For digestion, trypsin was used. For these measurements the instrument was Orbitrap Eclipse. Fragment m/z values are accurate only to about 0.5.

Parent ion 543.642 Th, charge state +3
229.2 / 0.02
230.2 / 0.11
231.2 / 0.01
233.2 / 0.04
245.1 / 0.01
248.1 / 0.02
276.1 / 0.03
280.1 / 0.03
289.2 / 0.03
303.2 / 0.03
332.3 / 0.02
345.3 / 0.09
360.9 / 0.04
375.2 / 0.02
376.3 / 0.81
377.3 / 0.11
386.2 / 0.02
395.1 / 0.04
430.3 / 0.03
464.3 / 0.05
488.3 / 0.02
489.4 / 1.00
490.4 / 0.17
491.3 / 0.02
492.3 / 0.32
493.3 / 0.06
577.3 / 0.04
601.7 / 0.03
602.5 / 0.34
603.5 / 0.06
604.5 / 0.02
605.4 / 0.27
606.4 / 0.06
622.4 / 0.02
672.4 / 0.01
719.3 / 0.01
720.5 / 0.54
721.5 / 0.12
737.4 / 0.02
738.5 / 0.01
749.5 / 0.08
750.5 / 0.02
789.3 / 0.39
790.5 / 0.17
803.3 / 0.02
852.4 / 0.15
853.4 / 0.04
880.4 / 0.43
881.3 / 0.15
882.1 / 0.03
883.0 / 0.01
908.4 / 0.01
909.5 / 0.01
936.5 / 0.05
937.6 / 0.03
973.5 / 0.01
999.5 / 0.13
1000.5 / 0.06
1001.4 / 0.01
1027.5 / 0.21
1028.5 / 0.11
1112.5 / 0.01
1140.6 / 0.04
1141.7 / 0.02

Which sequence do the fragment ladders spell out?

Precursor neutral mass is 1627.904 Da (m/z 543.642, charge state 3+).

y series, read from the C-terminus, starting from water plus a proton (19.018):
y1 376.3: +357.3 = K(+229.16)
y2 489.4: +113.1 = L/I
y3 602.5: +113.1 = L/I
y4 749.5: +147.0 = F
Gap from the last y ion to MH+: 879.4 = a gap that this step does not resolve

From the N-terminus, the b series, with one proton (1.007) as its origin:
b1 345.3: +344.3 = D with the terminal +229.16
b2 492.3: +147.0 = F
b3 605.4: +113.1 = L/I
b4 720.5: +115.1 = D
b5 880.4: +159.9 = C(+57.02)
b6 1027.5: +147.1 = F
b7 1140.6: +113.1 = L/I
Difference between MH+ less water and the last b ion: 470.3 = possibly K(+229.16) + L/I

The spectrum is assigned to (+229.16)-DFIDC(+57.02)FLIK(+229.16), calculated mass 1627.905 Da. Telling L from I takes more than these masses.

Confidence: confident, 99%
Peak labels: 376.3 is y1; 489.4 is y2; 602.5 is y3; 749.5 is y4; 375.2 is y4++; 345.3 is b1; 492.3 is b2; 605.4 is b3; 720.5 is b4; 360.9 is b4++; 880.4 is b5; 1027.5 is b6; 1140.6 is b7; 464.3 is a2; 577.3 is a3; 852.4 is a5; 999.5 is a6; 377.3 is y1 13C; 490.4 is y2 13C; 493.3 is b2 13C; 603.5 is y3 13C; 606.4 is b3 13C; 721.5 is b4 13C; 750.5 is y4 13C; 881.3 is b5 13C; 1028.5 is b6 13C; 1141.7 is b7 13C